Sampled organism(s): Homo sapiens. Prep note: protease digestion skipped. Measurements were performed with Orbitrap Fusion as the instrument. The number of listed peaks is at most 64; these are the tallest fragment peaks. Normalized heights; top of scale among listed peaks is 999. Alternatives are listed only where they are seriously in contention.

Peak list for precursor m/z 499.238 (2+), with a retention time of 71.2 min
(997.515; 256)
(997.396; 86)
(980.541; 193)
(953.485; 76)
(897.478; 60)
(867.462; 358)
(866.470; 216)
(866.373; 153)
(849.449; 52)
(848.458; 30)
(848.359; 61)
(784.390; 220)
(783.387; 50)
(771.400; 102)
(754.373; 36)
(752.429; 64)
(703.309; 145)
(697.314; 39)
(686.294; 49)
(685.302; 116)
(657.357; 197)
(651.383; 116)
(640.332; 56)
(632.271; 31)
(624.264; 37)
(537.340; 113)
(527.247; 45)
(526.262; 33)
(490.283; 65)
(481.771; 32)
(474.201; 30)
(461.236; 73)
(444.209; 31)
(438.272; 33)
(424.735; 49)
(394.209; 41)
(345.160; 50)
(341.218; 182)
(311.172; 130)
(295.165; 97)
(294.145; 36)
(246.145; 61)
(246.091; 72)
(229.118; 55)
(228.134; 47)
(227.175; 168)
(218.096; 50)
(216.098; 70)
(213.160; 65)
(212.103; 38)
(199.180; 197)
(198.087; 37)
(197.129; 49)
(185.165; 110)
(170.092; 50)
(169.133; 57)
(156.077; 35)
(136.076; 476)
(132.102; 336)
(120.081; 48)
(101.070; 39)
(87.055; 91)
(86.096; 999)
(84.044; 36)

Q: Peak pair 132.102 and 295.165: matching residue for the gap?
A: Difference 163.063, in line with tyrosine (Y) (residue mass 163.063).

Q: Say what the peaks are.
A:
132.10 y1 +L
295.17 y2 +Y
246.09 b2 +NM
345.16 b3 +V
474.20 b4 +E
632.27 b6 +GT
703.31 b7 +A
866.37 b8 +Y
685.30 b7-H2O
848.36 b8-H2O
87.06 a1
218.10 a2
84.04 Imm-E-H2O
86.10 Imm-L/I
136.08 Imm-Y

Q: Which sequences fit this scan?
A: NMVEGTAYL (very strong, 99%)

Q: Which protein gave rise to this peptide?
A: Alpha-methylacyl-CoA racemase (AMACR, Q9UHK6), residues 183 to 191.

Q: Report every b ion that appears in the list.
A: b2, b3, b4, b6, b7 and b8.

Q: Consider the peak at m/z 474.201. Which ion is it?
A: Peak m/z 474.201 -> b4: the first 4 residues (NMVE), charge 1+.